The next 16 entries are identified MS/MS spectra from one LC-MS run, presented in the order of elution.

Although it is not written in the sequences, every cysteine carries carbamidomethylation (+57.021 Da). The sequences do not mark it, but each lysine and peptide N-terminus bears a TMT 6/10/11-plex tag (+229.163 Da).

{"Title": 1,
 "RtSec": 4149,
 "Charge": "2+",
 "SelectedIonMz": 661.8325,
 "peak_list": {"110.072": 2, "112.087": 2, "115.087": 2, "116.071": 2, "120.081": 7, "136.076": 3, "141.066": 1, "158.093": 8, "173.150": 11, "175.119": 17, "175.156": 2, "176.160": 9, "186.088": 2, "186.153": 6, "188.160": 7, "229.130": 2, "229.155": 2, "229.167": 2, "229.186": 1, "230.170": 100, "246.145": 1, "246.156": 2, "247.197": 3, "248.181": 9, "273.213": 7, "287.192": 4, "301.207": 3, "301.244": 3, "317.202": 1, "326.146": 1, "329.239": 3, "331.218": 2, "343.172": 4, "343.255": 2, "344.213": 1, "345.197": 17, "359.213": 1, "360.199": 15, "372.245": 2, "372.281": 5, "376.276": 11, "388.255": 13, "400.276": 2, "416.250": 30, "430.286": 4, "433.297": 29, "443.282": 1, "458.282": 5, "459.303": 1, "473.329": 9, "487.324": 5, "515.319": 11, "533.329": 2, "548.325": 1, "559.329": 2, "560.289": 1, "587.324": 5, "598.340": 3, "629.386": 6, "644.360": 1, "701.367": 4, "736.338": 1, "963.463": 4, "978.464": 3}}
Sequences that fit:
- DIENFDNAR	0.99
Calculated monoisotopic mass: 1321.6465 Da | Precursor mass error: +3.0 ppm | Share of listed intensity explained: 47% | Protein's organism: Emiliania huxleyi | Residues whose order the peaks leave open: F5-D6
Interpreted peaks:
112.087 → imm. R-17
120.081 → imm. F
158.093 → y1-17
175.119 → y1
229.130 → y2-17
230.170 → tag ion
246.156 → y2
317.202 → a1
343.172 → y3-17
345.197 → b1
360.199 → y3
430.286 → a2
458.282 → b2
559.329 → a3
587.324 → b3
701.367 → b4
736.338 → y6
963.463 → b6
978.464 → y8

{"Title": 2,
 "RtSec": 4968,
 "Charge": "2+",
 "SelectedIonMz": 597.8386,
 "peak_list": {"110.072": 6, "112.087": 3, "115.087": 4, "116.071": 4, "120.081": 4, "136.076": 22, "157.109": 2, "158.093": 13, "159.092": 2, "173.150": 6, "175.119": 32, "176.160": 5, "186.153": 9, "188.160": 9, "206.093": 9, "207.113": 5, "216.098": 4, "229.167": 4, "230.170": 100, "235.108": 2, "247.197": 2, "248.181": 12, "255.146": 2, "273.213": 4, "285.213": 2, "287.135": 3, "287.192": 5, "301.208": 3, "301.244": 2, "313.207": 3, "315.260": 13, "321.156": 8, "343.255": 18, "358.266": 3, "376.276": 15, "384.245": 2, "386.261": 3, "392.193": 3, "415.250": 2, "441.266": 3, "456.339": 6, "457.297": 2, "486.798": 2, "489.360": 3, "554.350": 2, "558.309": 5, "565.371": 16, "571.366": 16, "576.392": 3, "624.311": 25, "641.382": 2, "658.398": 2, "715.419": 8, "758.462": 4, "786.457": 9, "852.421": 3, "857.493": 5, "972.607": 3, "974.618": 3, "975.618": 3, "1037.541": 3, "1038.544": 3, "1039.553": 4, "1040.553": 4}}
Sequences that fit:
- LLDSGAAYR	0.99
Calculated monoisotopic mass: 1193.6607 Da | Precursor mass error: +1.6 ppm | Share of listed intensity explained: 61% | Residues whose order the peaks leave open: none
Interpreted peaks:
112.087 → imm. R-17
136.076 → imm. Y
157.109 → y1-18
158.093 → y1-17
175.119 → y1
216.098 → internal-SGA
230.170 → tag ion
287.135 → internal-SGAA
315.260 → a1
321.156 → y2-17
343.255 → b1
392.193 → y3-17
456.339 → b2
571.366 → b3
624.311 → y6
658.398 → b4
715.419 → b5
758.462 → a6
786.457 → b6
852.421 → y8
857.493 → b7

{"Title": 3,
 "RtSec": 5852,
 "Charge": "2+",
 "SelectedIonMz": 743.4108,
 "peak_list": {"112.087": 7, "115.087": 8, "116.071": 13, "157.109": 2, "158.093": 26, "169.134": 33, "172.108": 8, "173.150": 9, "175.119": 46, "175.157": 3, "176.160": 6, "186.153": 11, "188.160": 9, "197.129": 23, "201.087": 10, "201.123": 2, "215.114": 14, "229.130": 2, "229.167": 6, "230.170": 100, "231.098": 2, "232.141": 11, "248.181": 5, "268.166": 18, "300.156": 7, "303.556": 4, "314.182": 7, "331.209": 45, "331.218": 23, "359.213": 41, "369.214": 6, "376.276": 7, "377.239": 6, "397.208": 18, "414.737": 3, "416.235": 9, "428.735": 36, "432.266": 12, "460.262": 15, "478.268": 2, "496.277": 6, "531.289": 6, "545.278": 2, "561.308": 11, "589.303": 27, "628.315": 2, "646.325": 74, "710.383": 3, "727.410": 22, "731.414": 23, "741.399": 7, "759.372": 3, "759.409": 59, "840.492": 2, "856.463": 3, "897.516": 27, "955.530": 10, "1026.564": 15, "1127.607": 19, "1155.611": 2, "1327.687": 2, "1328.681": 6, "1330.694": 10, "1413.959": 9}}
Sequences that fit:
- ETEGLPVAEVGR	0.99
Calculated monoisotopic mass: 1484.8038 Da | Precursor mass error: +2.2 ppm | Share of listed intensity explained: 81% | Residues whose order the peaks leave open: none
Interpreted peaks:
112.087 → imm. R-17
157.109 → y1-18
158.093 → y1-17
169.134 → internal-PV-28
175.119 → y1
197.129 → internal-PV
201.087 → internal-AE
215.114 → y2-17
230.170 → tag ion
231.098 → internal-TE
232.141 → y2
268.166 → internal-GLP
300.156 → internal-EGL
314.182 → y3-17
331.209 → y3
331.218 → a1
359.213 → b1
397.208 → internal-EGLP
432.266 → a2
460.262 → b2
496.277 → internal-PVAEV
531.289 → y5
561.308 → a3
589.303 → b3
628.315 → b4-18
646.325 → b4
710.383 → y7-17
727.410 → y7
731.414 → a5
741.399 → b5-18
759.409 → b5
840.492 → y8
856.463 → b6
897.516 → y9
955.530 → b7
1026.564 → b8
1127.607 → y11
1155.611 → b9

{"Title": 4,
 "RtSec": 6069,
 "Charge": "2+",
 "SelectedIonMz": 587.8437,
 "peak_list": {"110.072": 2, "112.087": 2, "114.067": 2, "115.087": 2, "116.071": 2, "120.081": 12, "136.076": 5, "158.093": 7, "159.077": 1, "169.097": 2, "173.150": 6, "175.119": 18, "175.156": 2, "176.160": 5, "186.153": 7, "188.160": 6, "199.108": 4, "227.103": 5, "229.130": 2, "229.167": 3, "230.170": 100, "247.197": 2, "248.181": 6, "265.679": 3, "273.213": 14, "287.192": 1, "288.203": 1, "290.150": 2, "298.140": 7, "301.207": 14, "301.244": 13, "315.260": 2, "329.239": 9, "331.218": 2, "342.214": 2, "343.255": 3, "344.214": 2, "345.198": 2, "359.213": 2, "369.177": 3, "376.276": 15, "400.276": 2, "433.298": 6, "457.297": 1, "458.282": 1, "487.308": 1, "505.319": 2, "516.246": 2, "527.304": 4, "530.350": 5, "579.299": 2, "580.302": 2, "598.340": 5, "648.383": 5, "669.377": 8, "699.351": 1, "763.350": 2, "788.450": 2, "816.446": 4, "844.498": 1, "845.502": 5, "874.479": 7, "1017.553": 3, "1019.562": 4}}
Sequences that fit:
- APEAAFLAR	0.99
Calculated monoisotopic mass: 1173.6709 Da | Precursor mass error: +1.7 ppm | Share of listed intensity explained: 58% | Residues whose order the peaks leave open: P2-E3, L7-A8
Interpreted peaks:
112.087 → imm. R-17
120.081 → imm. F
158.093 → y1-17
175.119 → y1
229.130 → y2-17
230.170 → tag ion
273.213 → a1
290.150 → internal-AAF
298.140 → internal-PEA
301.207 → b1
342.214 → y3-17
369.177 → internal-PEAA
516.246 → internal-PEAAF
527.304 → b3
598.340 → b4
648.383 → y6
669.377 → b5
788.450 → a6
816.446 → b6
874.479 → y8

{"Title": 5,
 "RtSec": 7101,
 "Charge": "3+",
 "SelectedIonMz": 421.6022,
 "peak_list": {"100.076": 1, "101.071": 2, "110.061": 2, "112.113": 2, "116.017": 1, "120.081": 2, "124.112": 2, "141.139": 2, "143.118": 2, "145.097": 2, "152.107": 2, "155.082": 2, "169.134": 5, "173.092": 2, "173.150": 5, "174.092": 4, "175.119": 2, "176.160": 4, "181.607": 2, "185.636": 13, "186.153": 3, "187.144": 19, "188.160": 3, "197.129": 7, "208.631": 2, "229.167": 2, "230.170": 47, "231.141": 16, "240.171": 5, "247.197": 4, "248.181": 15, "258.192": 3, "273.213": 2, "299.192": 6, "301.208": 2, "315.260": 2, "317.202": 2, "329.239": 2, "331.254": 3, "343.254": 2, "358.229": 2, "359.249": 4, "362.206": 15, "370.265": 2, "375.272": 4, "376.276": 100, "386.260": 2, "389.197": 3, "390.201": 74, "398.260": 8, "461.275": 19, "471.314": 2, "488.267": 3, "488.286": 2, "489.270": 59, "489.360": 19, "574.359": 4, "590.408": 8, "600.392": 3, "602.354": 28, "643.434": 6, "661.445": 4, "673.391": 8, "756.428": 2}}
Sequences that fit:
- CVLATIK	0.99
Calculated monoisotopic mass: 1261.7834 Da | Precursor mass error: +1.1 ppm | Share of listed intensity explained: 69% | Residues whose order the peaks leave open: none
Interpreted peaks:
145.097 → internal-AT-28
155.082 → internal-AT-18
173.092 → internal-AT
230.170 → tag ion
359.249 → y1-17
362.206 → a1
376.276 → y1
390.201 → b1
461.275 → a2
489.270 → b2
489.360 → y2
574.359 → a3
590.408 → y3
602.354 → b3
643.434 → y4-18
661.445 → y4
673.391 → b4
756.428 → b5-18

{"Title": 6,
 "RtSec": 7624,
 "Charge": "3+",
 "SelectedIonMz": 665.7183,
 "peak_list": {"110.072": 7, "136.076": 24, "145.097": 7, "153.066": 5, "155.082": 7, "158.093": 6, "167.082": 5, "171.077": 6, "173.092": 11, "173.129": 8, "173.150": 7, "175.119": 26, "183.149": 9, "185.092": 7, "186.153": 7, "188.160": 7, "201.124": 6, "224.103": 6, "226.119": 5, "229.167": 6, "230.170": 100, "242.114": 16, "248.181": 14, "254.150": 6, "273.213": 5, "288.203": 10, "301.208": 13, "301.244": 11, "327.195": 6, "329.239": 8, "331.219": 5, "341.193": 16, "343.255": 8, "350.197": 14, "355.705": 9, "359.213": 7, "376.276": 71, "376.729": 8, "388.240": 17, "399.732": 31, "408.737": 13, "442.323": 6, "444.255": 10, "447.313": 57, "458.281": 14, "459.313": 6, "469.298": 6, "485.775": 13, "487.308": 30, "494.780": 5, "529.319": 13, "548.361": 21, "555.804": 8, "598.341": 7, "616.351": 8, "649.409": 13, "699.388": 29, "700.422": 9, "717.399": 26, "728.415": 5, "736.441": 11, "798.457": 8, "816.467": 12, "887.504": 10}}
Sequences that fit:
- EVASTVATASLSTTAK	0.99
Calculated monoisotopic mass: 1994.1301 Da | Precursor mass error: +1.5 ppm | Share of listed intensity explained: 47% | Residues whose order the peaks leave open: T8-L11
Interpreted peaks:
230.170 → tag ion
331.219 → a1
359.213 → b1
376.276 → y1
447.313 → y2
458.281 → b2
529.319 → b3
548.361 → y3
598.341 → b4-18
616.351 → b4
649.409 → y4
699.388 → b5-18
717.399 → b5
736.441 → y5
798.457 → b6-18
816.467 → b6
887.504 → b7

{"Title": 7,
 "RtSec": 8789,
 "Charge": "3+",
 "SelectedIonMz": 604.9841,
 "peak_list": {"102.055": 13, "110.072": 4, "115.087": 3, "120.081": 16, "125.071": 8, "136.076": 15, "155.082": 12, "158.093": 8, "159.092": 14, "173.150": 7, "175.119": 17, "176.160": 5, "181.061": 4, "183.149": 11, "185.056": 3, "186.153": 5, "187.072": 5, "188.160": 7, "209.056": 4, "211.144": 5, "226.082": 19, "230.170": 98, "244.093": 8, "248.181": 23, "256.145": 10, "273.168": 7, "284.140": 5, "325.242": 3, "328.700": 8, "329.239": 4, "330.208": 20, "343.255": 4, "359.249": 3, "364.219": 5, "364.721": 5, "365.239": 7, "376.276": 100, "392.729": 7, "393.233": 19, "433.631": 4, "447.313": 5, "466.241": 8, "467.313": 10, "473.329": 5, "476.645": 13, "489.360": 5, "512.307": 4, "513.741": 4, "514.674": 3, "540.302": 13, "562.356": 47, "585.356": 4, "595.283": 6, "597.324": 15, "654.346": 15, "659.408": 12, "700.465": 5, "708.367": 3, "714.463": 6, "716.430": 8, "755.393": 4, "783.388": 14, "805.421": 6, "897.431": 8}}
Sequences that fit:
- YFGGENEAGPWK	0.99
Calculated monoisotopic mass: 1811.9248 Da | Precursor mass error: +3.1 ppm | Share of listed intensity explained: 68% | Protein's organism: Emiliania huxleyi | Residues whose order the peaks leave open: E7-A8
Interpreted peaks:
102.055 → imm. E
120.081 → imm. F
136.076 → imm. Y
155.082 → internal-GP
159.092 → imm. W
187.072 → internal-GE
226.082 → internal-EN-18
230.170 → tag ion
244.093 → internal-EN
256.145 → internal-PW-28
273.168 → y2-17^2+
284.140 → internal-PW
330.208 → y3^2+
359.249 → y1-17
365.239 → a1
376.276 → y1
393.233 → b1
512.307 → a2
540.302 → b2
562.356 → y2
597.324 → b3
654.346 → b4
659.408 → y3
716.430 → y4
755.393 → a5
783.388 → b5
897.431 → b6

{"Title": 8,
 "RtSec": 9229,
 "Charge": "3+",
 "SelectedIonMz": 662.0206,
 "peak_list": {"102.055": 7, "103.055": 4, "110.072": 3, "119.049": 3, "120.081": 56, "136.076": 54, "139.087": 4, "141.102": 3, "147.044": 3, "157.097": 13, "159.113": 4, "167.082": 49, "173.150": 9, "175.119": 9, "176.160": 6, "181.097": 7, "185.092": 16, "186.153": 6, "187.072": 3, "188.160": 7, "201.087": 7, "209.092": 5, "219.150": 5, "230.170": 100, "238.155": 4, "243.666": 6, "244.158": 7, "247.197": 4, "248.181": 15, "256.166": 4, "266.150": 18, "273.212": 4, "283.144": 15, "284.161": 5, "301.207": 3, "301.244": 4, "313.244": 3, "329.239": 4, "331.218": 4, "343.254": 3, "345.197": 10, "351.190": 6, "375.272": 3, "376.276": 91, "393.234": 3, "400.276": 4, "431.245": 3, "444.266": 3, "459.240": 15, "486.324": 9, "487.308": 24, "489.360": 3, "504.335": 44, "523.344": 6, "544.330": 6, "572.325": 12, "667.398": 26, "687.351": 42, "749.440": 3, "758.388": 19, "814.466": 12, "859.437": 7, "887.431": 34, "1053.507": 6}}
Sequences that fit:
- DNLDAEPSVFYQK	0.99
Calculated monoisotopic mass: 1983.0355 Da | Precursor mass error: +2.2 ppm | Share of listed intensity explained: 79% | Residues whose order the peaks leave open: P7-V9
Interpreted peaks:
102.055 → imm. E
120.081 → imm. F
136.076 → imm. Y
157.097 → internal-PS-28
167.082 → internal-PS-18
185.092 → internal-PS
187.072 → internal-DA
201.087 → internal-AE
230.170 → tag ion
244.158 → y2-17^2+
266.150 → internal-PSV-18
284.161 → internal-PSV
345.197 → b1
376.276 → y1
431.245 → a2
459.240 → b2
486.324 → y2-18
487.308 → y2-17
504.335 → y2
544.330 → a3
572.325 → b3
667.398 → y3
687.351 → b4
758.388 → b5
814.466 → y4
859.437 → a6
887.431 → b6
1053.507 → b8-18

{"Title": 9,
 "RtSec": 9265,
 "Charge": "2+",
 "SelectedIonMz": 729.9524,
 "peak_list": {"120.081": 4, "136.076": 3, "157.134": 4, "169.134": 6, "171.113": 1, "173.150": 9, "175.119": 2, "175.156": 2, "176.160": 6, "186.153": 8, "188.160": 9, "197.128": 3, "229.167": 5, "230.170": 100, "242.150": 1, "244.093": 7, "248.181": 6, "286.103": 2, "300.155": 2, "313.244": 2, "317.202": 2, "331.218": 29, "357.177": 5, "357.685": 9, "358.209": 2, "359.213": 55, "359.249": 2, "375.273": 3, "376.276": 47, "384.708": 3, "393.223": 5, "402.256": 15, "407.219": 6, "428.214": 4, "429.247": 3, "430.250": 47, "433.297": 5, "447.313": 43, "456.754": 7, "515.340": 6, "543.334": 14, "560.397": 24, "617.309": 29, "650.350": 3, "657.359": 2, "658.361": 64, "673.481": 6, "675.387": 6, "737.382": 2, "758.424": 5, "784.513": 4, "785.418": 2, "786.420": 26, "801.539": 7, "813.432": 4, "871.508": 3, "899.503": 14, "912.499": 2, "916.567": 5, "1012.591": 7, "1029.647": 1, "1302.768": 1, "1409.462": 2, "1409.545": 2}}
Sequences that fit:
- EAIDQIIAK	0.99
Calculated monoisotopic mass: 1457.8859 Da | Precursor mass error: +3.0 ppm | Share of listed intensity explained: 76% | Residues whose order the peaks leave open: none
Interpreted peaks:
230.170 → tag ion
242.150 → internal-QI
244.093 → internal-DQ
300.155 → internal-AID
331.218 → a1
357.177 → internal-IDQ
359.213 → b1
359.249 → y1-17
376.276 → y1
402.256 → a2
428.214 → internal-AIDQ
430.250 → b2
447.313 → y2
515.340 → a3
543.334 → b3
560.397 → y3
658.361 → b4
673.481 → y4
758.424 → a5
784.513 → y5-17
786.420 → b5
801.539 → y5
871.508 → a6
899.503 → b6
916.567 → y6
1012.591 → b7
1029.647 → y7

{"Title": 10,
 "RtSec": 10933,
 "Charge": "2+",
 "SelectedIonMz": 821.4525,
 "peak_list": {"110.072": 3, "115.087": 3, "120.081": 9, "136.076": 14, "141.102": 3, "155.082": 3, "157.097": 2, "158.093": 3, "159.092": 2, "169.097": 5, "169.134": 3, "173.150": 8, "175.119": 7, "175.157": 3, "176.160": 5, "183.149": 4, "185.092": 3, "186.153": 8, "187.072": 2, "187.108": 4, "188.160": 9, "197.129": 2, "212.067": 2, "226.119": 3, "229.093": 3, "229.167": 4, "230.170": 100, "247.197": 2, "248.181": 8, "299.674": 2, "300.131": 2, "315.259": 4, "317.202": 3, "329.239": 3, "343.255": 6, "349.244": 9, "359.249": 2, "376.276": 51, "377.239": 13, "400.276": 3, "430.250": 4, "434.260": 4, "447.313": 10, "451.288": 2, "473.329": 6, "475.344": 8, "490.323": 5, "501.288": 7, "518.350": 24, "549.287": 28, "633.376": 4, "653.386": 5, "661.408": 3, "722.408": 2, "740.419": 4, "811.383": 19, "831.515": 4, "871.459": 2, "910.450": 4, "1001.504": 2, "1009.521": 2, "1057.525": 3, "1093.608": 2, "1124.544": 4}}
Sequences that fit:
- FGDFDVVDAAK	0.99
Calculated monoisotopic mass: 1640.8816 Da | Precursor mass error: +5.4 ppm | Share of listed intensity explained: 60% | Residues whose order the peaks leave open: F4-D5
Interpreted peaks:
120.081 → imm. F
230.170 → tag ion
349.244 → a1
359.249 → y1-17
376.276 → y1
377.239 → b1
434.260 → b2
447.313 → y2
518.350 → y3
549.287 → b3
633.376 → y4
811.383 → b5
831.515 → y6
910.450 → b6
1009.521 → b7
1093.608 → y8
1124.544 → b8

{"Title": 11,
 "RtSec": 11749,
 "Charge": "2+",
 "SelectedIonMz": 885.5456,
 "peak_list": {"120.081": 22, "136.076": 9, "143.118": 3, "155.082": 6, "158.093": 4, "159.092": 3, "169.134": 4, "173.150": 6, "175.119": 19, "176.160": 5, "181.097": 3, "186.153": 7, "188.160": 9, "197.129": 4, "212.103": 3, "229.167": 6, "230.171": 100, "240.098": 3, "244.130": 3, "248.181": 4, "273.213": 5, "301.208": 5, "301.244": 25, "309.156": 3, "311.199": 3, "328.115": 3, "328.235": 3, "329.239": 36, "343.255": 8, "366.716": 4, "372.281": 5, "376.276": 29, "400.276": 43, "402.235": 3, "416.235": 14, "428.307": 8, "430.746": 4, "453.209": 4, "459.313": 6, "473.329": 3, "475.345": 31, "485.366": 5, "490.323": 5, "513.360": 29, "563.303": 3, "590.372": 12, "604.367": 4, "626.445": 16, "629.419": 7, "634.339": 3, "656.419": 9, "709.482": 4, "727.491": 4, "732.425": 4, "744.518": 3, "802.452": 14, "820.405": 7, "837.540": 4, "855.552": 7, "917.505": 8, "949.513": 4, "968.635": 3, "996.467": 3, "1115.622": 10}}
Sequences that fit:
- VALLTQIPDDVK	0.99
Calculated monoisotopic mass: 1769.0704 Da | Precursor mass error: +3.5 ppm | Share of listed intensity explained: 58% | Residues whose order the peaks leave open: P8-D9
Interpreted peaks:
230.171 → tag ion
301.244 → a1
328.115 → internal-PDD
329.239 → b1
372.281 → a2
376.276 → y1
400.276 → b2
475.345 → y2
485.366 → a3
513.360 → b3
590.372 → y3
626.445 → b4
709.482 → b5-18
727.491 → b5
802.452 → y5
837.540 → b6-18
855.552 → b6
968.635 → b7

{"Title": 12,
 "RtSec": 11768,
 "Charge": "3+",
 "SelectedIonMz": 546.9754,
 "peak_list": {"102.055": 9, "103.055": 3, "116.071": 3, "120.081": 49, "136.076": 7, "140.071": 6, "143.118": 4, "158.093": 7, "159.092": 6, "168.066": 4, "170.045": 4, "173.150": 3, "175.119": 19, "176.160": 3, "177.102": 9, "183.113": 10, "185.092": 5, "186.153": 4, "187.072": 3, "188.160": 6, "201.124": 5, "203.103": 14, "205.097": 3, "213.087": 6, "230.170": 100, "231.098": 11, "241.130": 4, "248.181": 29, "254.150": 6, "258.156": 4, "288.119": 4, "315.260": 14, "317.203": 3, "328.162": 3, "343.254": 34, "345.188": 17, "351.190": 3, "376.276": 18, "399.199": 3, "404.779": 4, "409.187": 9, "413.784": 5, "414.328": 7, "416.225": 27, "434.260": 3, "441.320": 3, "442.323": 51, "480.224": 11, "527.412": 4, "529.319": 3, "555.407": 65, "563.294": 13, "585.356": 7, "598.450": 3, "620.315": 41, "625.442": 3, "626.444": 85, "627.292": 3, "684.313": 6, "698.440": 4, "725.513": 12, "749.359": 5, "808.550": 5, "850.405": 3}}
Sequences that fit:
- LVLAVTEGFASM(+15.99)R	0.99
Calculated monoisotopic mass: 1637.9014 Da | Precursor mass error: +1.8 ppm | Share of listed intensity explained: 80% | Residues whose order the peaks leave open: T6-E7, S11-M12
Interpreted peaks:
102.055 → imm. E
120.081 → imm. F
158.093 → y1-17
175.119 → y1
183.113 → internal-VT-18
187.072 → internal-EG
201.124 → internal-VT
203.103 → internal-TE-28
205.097 → y3^2+
213.087 → internal-TE-18
230.170 → tag ion
231.098 → internal-TE
258.156 → y2-64
288.119 → internal-TEG
315.260 → a1
343.254 → b1
345.188 → y3-64
409.187 → y3
414.328 → a2
416.225 → y4-64
442.323 → b2
480.224 → y4
527.412 → a3
555.407 → b3
563.294 → y5-64
598.450 → a4
620.315 → y6-64
626.444 → b4
627.292 → y5
684.313 → y6
725.513 → b5
749.359 → y7-64
808.550 → b6-18
850.405 → y8-64

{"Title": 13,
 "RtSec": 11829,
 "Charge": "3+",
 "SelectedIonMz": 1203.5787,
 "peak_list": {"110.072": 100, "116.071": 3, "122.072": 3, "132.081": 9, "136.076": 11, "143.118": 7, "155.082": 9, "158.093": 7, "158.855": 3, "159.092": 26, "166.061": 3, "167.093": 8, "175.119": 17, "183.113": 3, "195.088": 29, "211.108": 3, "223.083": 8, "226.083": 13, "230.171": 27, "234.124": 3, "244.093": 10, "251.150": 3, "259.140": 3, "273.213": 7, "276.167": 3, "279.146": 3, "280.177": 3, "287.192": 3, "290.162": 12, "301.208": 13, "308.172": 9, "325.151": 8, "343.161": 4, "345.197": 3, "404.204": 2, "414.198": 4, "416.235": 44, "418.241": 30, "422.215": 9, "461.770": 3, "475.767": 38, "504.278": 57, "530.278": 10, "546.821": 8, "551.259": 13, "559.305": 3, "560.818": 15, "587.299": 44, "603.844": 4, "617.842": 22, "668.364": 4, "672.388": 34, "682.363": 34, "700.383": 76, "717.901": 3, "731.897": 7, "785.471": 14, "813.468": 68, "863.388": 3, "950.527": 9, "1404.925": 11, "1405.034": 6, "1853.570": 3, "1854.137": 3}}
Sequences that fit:
- ADNGLIHGLNEVIYPGWSESSGGYGSEGDAATR	0.99
Calculated monoisotopic mass: 3607.7018 Da | Precursor mass error: +3.4 ppm | Share of listed intensity explained: 87% | Residues whose order the peaks leave open: I13-Y24, G25-D29
Interpreted peaks:
110.072 → imm. H
136.076 → imm. Y
155.082 → internal-PG
158.093 → y1-17
159.092 → imm. W
167.093 → internal-HG-28
175.119 → y1
195.088 → internal-HG
226.083 → internal-NE-18
230.171 → tag ion
244.093 → internal-NE
251.150 → internal-IH
259.140 → y2-17
273.213 → a1
276.167 → y2
301.208 → b1
308.172 → internal-IHG
325.151 → internal-NEV-18
343.161 → internal-NEV
414.198 → internal-GLNE
416.235 → b2
418.241 → y4
422.215 → internal-HGLN
475.767 → b7^2+
504.278 → b8^2+
530.278 → b3
559.305 → a4
560.818 → b9^2+
587.299 → b4
617.842 → b10^2+
672.388 → a5
682.363 → b11^2+
700.383 → b5
731.897 → b12^2+
785.471 → a6
813.468 → b6
863.388 → y9
950.527 → b7

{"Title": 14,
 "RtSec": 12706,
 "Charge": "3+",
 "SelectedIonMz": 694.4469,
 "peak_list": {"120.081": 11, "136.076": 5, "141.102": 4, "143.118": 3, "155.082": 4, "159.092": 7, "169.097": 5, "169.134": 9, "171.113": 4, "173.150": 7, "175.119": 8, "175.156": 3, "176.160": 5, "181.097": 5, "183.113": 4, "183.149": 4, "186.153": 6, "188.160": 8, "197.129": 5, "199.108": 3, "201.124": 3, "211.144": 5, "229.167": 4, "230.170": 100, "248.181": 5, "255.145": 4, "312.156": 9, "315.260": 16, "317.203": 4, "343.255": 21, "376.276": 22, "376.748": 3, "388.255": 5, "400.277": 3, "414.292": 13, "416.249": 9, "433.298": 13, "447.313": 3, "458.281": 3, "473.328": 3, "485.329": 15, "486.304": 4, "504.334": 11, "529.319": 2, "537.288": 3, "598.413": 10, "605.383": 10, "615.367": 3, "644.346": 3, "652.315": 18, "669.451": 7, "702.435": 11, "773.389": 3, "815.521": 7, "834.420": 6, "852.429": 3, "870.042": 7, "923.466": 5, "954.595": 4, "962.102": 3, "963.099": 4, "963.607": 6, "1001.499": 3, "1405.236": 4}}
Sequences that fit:
- IAALATQLVRPLTQK	0.99
Calculated monoisotopic mass: 2080.3138 Da | Precursor mass error: +2.4 ppm | Share of listed intensity explained: 48% | Protein's organism: Emiliania huxleyi | Residues whose order the peaks leave open: T6-R10, P11-L12
Interpreted peaks:
230.170 → tag ion
315.260 → a1
343.255 → b1
376.276 → y1
414.292 → b2
485.329 → b3
504.334 → y2
598.413 → b4
605.383 → y3
669.451 → b5
815.521 → y5
870.042 → y14^2+
954.595 → y6-17

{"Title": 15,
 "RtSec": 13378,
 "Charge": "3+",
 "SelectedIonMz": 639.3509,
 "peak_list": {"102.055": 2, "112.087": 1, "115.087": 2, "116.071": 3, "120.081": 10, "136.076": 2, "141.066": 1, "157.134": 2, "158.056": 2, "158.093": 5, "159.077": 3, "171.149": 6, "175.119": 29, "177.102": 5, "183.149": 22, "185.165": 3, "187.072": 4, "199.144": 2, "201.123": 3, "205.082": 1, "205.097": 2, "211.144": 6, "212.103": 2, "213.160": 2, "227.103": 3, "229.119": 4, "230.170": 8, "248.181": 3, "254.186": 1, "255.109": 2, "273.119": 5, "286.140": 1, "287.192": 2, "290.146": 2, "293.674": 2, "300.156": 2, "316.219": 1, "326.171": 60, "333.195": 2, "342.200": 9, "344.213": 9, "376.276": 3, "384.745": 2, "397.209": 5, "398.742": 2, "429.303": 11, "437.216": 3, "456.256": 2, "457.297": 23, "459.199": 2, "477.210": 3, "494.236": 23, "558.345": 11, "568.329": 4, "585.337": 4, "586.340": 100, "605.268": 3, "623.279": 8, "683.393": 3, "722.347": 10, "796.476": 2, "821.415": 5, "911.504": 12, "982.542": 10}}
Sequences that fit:
- GGLEPIDALVVEGFDR	0.99
Calculated monoisotopic mass: 1915.0254 Da | Precursor mass error: +2.9 ppm | Share of listed intensity explained: 90% | Residues whose order the peaks leave open: none
Interpreted peaks:
102.055 → imm. E
112.087 → imm. R-17
120.081 → imm. F
158.093 → y1-17
159.077 → internal-DA-28
171.149 → internal-VV-28
175.119 → y1
177.102 → internal-GF-28
183.149 → internal-PI-28
185.165 → internal-LV-28
187.072 → internal-DA
199.144 → internal-VV
201.123 → internal-ID-28
205.097 → internal-GF
211.144 → internal-PI
213.160 → internal-LV
227.103 → internal-EP
229.119 → internal-ID
230.170 → tag ion
273.119 → y2-17
286.140 → internal-VEG
287.192 → b1
290.146 → y2
300.156 → internal-GLE
316.219 → a2
326.171 → internal-PID
344.213 → b2
397.209 → internal-GLEP
429.303 → a3
437.216 → y3
457.297 → b3
477.210 → y4-17
494.236 → y4
558.345 → a4
568.329 → b4-18
586.340 → b4
605.268 → y5-18
623.279 → y5
683.393 → b5
722.347 → y6
796.476 → b6
821.415 → y7
911.504 → b7
982.542 → b8

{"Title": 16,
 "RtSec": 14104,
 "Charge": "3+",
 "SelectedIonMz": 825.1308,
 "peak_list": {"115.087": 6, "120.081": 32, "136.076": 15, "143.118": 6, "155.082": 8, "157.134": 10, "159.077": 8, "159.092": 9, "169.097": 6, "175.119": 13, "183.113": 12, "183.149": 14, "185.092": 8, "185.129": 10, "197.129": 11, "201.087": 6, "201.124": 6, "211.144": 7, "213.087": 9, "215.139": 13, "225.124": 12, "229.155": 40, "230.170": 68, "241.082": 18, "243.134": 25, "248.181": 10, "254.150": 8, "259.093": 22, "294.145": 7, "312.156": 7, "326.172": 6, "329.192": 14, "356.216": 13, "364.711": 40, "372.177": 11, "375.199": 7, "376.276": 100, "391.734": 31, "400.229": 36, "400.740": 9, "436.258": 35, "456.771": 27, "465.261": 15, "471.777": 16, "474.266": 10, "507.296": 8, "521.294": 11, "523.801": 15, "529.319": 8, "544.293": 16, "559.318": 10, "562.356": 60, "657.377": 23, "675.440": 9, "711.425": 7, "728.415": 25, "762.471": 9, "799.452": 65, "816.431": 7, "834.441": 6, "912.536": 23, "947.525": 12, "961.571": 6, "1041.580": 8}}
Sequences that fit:
- EANLAALEELSAAGAASLWK	0.99
Calculated monoisotopic mass: 2472.3630 Da | Precursor mass error: +3.1 ppm | Share of listed intensity explained: 38% | Residues whose order the peaks leave open: E1-N3, E9-A13, G14-A16
Interpreted peaks:
159.092 → imm. W
230.170 → tag ion
372.177 → internal-LEE
376.276 → y1
544.293 → b3
562.356 → y2
657.377 → b4
675.440 → y3
728.415 → b5
762.471 → y4
799.452 → b6
912.536 → b7
961.571 → y7
1041.580 → b8

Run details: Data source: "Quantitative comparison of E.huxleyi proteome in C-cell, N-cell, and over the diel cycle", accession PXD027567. The sample was prepared from Emiliania huxleyi. Protease used: trypsin. Instrument: Q Exactive HF; fragmentation: HCD.